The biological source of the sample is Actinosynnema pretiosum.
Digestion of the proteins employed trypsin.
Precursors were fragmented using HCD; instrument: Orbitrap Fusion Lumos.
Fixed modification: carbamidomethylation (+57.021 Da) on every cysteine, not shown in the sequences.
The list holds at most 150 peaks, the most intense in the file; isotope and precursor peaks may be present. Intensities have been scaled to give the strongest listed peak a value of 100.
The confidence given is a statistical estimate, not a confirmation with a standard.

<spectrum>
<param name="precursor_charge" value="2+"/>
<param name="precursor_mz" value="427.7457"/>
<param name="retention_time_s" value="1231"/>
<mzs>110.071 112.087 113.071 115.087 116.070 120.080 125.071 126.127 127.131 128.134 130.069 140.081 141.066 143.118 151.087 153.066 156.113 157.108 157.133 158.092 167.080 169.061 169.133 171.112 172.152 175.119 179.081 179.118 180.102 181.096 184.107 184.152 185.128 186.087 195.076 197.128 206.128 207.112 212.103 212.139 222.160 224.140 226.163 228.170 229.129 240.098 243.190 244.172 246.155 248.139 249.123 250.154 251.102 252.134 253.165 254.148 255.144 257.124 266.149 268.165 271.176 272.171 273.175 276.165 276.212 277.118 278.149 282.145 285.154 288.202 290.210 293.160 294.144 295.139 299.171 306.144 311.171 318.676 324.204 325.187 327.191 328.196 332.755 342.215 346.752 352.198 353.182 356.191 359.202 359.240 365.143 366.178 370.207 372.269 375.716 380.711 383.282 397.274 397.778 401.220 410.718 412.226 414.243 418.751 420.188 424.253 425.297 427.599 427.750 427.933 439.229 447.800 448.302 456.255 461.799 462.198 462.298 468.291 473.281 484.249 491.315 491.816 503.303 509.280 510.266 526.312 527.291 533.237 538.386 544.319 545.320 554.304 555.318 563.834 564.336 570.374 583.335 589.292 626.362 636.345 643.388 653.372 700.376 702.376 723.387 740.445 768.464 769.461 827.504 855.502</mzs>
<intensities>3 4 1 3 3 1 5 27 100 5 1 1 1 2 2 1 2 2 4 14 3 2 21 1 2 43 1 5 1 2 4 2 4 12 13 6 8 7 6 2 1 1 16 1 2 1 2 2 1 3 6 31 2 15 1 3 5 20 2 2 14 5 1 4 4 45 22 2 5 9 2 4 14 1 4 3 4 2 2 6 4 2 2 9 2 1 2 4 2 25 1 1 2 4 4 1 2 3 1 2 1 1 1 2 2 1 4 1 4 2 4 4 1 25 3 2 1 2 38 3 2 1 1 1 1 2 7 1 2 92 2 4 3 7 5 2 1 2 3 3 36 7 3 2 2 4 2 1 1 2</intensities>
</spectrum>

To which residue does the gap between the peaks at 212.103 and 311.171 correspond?
With a residue mass of 99.068, valine (V) matches the gap of 99.068.

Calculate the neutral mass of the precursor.
It is 853.477 Da, since (m/z − 1.00728) × 2 gives that value.

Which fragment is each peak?
544.32: y(5)
175.12: y(1)
473.28: y(4)
643.39: y(6)
456.26: y(4)-NH3
359.24: y(3)
169.13: internal PV-CO
257.12: internal ANA
271.18: y(2)-NH3
158.09: y(1)-NH3
294.14: b(3)-NH3
195.08: b(2)-NH3
186.09: internal AN
342.22: y(3)-NH3
288.20: y(2)
527.29: y(5)-NH3
197.13: internal PV
212.10: b(2)
285.15: internal VAN
112.09: imm. R-NH3
299.17: internal NAL
740.45: y(7)
184.11: a(2)
185.13: internal AL
311.17: b(3)
157.13: internal AL-CO
356.19: internal VANA
293.16: b(3)-H2O
626.36: y(6)-NH3
545.32: y(5) isotope
370.21: internal ANAL
268.17: internal PVA
157.11: y(1)-H2O
143.12: internal VA-CO
171.11: internal VA

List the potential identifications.
NPVANALR (secure, 99%)